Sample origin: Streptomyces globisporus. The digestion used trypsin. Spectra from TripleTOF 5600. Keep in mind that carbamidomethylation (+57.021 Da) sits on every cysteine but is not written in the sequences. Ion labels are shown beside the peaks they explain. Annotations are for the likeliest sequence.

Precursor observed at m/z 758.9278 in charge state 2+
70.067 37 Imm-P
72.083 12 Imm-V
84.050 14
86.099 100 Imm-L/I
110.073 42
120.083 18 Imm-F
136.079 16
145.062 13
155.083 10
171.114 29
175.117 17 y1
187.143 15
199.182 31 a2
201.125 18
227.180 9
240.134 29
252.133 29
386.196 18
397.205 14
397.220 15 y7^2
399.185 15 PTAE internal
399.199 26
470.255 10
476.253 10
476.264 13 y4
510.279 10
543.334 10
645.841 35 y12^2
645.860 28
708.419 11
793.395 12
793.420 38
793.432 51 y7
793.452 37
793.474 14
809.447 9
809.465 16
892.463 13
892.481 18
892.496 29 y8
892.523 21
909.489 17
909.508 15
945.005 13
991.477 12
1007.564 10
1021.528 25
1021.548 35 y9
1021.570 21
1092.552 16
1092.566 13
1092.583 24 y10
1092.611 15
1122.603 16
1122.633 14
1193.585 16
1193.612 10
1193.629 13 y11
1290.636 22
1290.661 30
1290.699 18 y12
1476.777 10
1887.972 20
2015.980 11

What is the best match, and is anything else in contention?
LLPTAEVGFLGMIR (99%)

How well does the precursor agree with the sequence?
The computed m/z is 758.9314; the error is therefore -4.8 ppm.